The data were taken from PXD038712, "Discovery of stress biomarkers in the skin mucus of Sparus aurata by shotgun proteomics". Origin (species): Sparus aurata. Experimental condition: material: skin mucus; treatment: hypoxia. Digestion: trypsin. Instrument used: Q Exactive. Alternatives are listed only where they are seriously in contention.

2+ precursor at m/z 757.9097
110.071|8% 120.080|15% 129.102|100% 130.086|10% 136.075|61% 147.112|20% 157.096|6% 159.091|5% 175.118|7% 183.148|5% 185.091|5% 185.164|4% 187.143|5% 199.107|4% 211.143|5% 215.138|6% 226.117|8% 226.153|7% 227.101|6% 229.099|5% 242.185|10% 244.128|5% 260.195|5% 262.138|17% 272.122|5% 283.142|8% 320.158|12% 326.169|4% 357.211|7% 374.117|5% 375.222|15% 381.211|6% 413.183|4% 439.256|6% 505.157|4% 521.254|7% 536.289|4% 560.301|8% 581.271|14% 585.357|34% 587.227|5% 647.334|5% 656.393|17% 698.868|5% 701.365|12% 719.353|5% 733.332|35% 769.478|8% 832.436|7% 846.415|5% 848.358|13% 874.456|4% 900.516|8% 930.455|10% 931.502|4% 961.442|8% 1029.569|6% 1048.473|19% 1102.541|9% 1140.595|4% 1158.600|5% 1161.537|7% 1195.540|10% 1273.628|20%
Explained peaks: y1 +K at 147.11 | y2 +D at 262.14 | y3 +L at 375.22 | y5 +PI at 585.36 | y6 +A at 656.39 | y7 +L at 769.48 | y8 +M at 900.52 | y10 +EE at 1158.60 | y11 +D at 1273.63 | y12^2 +K at 701.37 | b2 +LK at 242.19 | b3 +D at 357.21 | b8 at 930.46 | b10 +PI at 1140.60 | y1-18 at 129.10 | y1-17 at 130.09 | y2-18 at 244.13 | internal DEE at 374.12 | internal PILD at 439.26 | internal DEEM at 505.16
First choice: LKDEEMLAPILDK
Est. probability: 0.99
Formula: C67H115N15O22S
Precursor error: -0.9 ppm
Share of listed intensity explained: 45%
Cleavages seen: 10 of 12
Protein: Obg-like ATPase 1 (LOC115597645, A0A671YQK5)
Neutral mass: 1513.805 Da
Stretches of unproven order: P9-I10
Probable co-eluting peptide: VGYFSLDPDSTADK, charge 2, m/z 757.85; its peaks: b2 at 157.10 | b3 at 320.16 | y5 at 521.25 | y7 at 733.33 | y8 at 848.36 | y9 at 961.44 | y10 at 1048.47 | y11 at 1195.54